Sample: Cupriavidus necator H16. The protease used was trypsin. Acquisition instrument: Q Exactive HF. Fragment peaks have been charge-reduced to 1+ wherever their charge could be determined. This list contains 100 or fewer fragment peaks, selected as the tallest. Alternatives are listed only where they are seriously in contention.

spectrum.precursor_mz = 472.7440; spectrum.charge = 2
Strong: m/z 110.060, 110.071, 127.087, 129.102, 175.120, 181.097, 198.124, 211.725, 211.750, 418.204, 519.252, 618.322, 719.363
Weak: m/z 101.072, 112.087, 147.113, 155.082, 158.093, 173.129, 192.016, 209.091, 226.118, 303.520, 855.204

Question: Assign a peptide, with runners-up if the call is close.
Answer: QPTVTGADR (prob. 0.99)

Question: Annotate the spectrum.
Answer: y(1) = 175.12; y(4) = 418.20; y(5) = 519.25; y(6) = 618.32; y(7) = 719.36; b(2) = 226.12; y(1)-17 = 158.09; b(2)-17 = 209.09; a(1) = 101.07; a(2) = 198.12; imm. R-17 = 112.09

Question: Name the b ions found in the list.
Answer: b2.

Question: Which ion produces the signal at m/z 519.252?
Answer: For m/z 519.252, the assignment is y(5): the last 5 residues (TGADR), charge 1+.

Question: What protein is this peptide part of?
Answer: Uncharacterized protein (DDK22_09505, A0A367PKN2), residues 96 to 104.

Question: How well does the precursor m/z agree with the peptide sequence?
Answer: The error is +1.2 ppm, given a calculated m/z of 472.7434.